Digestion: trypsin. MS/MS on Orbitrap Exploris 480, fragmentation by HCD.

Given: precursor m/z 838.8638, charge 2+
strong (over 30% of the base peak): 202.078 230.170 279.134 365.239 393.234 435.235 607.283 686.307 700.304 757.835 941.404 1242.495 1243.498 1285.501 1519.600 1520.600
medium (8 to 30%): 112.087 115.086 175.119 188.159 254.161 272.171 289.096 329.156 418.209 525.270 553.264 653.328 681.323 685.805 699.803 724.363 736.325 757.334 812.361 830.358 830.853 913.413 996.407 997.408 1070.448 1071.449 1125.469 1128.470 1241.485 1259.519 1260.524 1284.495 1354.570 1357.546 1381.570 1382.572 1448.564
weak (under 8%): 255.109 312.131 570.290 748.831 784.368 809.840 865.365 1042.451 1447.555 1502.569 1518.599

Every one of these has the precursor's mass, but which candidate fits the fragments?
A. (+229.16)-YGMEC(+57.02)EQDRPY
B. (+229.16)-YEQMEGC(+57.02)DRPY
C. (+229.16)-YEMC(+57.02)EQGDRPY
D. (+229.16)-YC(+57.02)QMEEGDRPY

D

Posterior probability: 0.99
Interpreted peaks: 112.087 R-NH3 immonium, 230.170 whole tag, 279.134 y(2), 329.156 GDR internal, 365.239 a(1), 393.234 b(1), 418.209 y(3)-NH3, 435.235 y(3), 525.270 a(2), 553.264 b(2), 607.283 y(5), 653.328 a(3), 681.323 b(3), 699.803 b(9)++, 736.325 y(6), 784.368 a(4), 812.361 b(4), 830.358 precursor-NH3++, 830.853 precursor-NH3++ isotope, 865.365 y(7), 913.413 a(5), 941.404 b(5), 996.407 y(8), 997.408 y(8) isotope, 1042.451 a(6), 1070.448 b(6), 1071.449 b(6) isotope, 1242.495 b(8), 1243.498 b(8) isotope, 1284.495 y(10), 1381.570 b(9)-NH3